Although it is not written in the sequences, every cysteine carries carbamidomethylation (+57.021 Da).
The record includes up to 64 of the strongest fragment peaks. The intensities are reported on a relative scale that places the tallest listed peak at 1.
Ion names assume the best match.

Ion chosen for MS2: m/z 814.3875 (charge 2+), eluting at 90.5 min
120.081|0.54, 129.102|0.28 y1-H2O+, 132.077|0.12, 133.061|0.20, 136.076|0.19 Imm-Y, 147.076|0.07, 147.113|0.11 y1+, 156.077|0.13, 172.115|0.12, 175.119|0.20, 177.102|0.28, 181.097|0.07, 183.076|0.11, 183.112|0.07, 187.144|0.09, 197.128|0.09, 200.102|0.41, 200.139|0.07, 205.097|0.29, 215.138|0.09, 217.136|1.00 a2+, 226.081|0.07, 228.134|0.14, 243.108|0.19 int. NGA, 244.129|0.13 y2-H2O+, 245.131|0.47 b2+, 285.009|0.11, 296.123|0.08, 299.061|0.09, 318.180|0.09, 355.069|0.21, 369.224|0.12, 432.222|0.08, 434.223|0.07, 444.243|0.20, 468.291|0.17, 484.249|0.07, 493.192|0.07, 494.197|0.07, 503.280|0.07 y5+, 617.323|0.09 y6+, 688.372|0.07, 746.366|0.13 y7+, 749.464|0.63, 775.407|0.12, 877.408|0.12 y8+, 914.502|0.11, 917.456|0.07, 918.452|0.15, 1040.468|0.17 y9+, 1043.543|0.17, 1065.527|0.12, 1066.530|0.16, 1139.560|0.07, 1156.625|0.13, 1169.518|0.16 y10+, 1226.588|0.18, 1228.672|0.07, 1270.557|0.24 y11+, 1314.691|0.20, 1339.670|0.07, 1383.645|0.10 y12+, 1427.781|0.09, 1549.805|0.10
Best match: MIITEYMENGALDK
Estimated confidence: almost certain
Runners-up: nothing close
Mods: none | Chemical formula: C70H114N16O24S2 | Monoisotopic mass: 1626.7633 Da | Precursor mass error: -1.8 ppm | Source protein: Ephrin type-A receptor 2 (EPHA2, P29317) | Position in protein: 689-702 | Observed mass: 1626.760 Da | Specificity: one end was not made by the enzyme

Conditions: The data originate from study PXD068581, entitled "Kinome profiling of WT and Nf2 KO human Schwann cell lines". Organism(s): Homo sapiens. The proteins had been digested by trypsin. Acquisition details: instrument Q Exactive HF, fragmentation HCD.